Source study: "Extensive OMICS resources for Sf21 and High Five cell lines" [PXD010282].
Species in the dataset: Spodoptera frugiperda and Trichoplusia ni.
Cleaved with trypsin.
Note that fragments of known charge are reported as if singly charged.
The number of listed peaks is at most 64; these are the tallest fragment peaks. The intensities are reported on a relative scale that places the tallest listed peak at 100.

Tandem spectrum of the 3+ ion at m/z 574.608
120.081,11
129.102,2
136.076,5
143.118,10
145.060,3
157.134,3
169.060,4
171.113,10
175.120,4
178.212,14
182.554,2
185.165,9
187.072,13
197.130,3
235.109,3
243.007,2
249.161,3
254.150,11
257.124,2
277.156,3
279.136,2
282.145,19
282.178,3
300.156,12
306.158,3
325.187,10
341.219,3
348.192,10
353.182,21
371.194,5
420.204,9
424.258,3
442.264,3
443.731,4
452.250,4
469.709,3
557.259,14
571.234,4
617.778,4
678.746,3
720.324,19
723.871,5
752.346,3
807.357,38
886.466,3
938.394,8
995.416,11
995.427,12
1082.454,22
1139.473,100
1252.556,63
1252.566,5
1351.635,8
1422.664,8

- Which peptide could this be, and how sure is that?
  EGIAVLGSGMSYHNMR 99%

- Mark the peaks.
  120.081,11 ?
129.102,2 ?
136.076,5 immonium Y
143.118,10 internal GI-CO
145.060,3 internal GS
157.134,3 ?
169.060,4 b2-H2O
171.113,10 internal GI
175.120,4 y1
178.212,14 ?
182.554,2 ?
185.165,9 ?
187.072,13 b2
197.130,3 ?
235.109,3 ?
243.007,2 ?
249.161,3 ?
254.150,11 ?
257.124,2 ?
277.156,3 ?
279.136,2 y4(2+)
282.145,19 b3-H2O
282.178,3 ?
300.156,12 b3
306.158,3 y2
325.187,10 ?
341.219,3 internal GIAV
348.192,10 ?
353.182,21 b4-H2O
371.194,5 b4
420.204,9 y3
424.258,3 ?
442.264,3 ?
443.731,4 ?
452.250,4 b5-H2O
469.709,3 y7(2+)
557.259,14 y4
571.234,4 ?
617.778,4 y11-H2O(2+)
678.746,3 ?
720.324,19 y5
723.871,5 ?
752.346,3 ?
807.357,38 y6
886.466,3 ?
938.394,8 y7
995.416,11 y8
995.427,12 ?
1082.454,22 y9
1139.473,100 y10
1252.556,63 y11
1252.566,5 ?
1351.635,8 y12
1422.664,8 y13

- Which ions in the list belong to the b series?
  b2, b3 and b4.